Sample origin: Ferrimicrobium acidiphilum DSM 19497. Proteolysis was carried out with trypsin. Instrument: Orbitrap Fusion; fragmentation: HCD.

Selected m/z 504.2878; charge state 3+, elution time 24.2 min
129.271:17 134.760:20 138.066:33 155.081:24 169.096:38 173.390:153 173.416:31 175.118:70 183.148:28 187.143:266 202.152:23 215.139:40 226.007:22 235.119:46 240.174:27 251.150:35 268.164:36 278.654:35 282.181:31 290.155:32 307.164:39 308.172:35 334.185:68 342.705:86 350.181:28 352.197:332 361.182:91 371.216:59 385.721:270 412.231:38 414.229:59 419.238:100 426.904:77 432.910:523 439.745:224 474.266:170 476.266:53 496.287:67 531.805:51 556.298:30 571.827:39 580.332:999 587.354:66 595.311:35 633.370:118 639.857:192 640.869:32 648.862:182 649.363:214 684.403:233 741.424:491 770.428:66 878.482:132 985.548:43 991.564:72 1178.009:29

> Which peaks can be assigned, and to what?
internal GP = 155.081; internal PA = 169.096; y1 = 175.118; a2 = 187.143; b2 = 215.139; internal HP = 235.119; internal LH = 251.150; internal GPI = 268.164; internal PAI = 282.181; internal IHG = 308.172; b3-H2O = 334.185; y6++ = 342.705; b3 = 352.197; y3 = 361.182; y7++ = 371.216; b7++ = 385.721; b8++ = 414.229; internal LHPA = 419.238; y12+++ = 432.910; y8++ = 439.745; y4 = 474.266; y9++ = 496.287; y10++ = 531.805; y11++ = 580.332; y5 = 587.354; b6 = 633.370; y12-H2O++ = 639.857; y12++ = 648.862; y12++ isotope = 649.363; y6 = 684.403; y7 = 741.424; b7 = 770.428; y8 = 878.482; y9 = 991.564

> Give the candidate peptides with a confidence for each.
TLHPAIHGPILADR
ID confidence: 99%